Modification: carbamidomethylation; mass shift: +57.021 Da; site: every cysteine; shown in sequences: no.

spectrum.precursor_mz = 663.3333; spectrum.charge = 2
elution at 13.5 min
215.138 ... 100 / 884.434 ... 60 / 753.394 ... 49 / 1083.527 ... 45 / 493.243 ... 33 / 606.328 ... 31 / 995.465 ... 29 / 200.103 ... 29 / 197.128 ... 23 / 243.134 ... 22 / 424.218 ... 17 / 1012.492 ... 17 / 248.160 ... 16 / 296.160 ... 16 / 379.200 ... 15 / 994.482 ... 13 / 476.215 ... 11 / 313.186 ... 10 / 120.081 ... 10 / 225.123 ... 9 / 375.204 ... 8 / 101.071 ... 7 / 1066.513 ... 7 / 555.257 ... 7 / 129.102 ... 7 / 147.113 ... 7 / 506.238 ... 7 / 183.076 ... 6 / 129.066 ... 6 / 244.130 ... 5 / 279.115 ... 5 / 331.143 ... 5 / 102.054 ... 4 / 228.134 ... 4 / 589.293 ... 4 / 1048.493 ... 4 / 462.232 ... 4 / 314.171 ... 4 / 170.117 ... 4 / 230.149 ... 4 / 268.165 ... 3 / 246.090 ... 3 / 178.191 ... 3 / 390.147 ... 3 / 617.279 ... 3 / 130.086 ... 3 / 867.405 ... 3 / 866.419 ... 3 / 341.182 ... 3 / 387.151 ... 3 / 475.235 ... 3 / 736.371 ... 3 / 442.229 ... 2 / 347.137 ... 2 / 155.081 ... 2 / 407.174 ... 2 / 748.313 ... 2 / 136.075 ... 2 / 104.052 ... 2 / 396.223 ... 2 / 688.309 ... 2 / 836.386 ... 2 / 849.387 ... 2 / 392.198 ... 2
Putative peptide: EIAQMFLNMTK, 0.99
Modified residues: none
Elemental formula: C58H96N14O17S2
Calculated mass: 1324.6519 Da
Error: +0.1 ppm
Intensity explained: 88%
Bond coverage: 9 of 10
Residues the ladder does not order: E1-I2
Ion assignments:
a2: 215.138
y7: 884.434
y6: 753.394
y9: 1083.527
y4: 493.243
y5: 606.328
y8-NH3: 995.465
internal AQ: 200.103
b2: 243.134
b4-H2O: 424.218
y8: 1012.492
y2: 248.160
b3-H2O: 296.160
y3: 379.200
y8-H2O: 994.482
y4-NH3: 476.215
internal IAQ: 313.186
imm(F): 120.081
b2-H2O: 225.123
internal FLN: 375.204
imm(Q): 101.071
y9-NH3: 1066.513
b5-H2O: 555.257
y1-H2O: 129.102
y1: 147.113
internal MFLN: 506.238
internal MF: 279.115
internal AQM: 331.143
a1: 102.054
internal LN: 228.134
b3: 314.171
y2-H2O: 230.149
internal NM: 246.090
y1-NH3: 130.086
y7-NH3: 867.405
y7-H2O: 866.419
y4-H2O: 475.235
y6-NH3: 736.371
b4: 442.229
internal NMT: 347.137
internal QMF: 407.174
imm(M): 104.052
internal MFL: 392.198

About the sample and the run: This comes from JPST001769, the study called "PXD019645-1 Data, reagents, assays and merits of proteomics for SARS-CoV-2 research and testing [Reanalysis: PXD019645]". The data also served to build spectral libraries for DIA and PRM assays of SARS-CoV-2 proteins. Proteolytic enzyme: trypsin. Acquisition instrument: Orbitrap Fusion Lumos.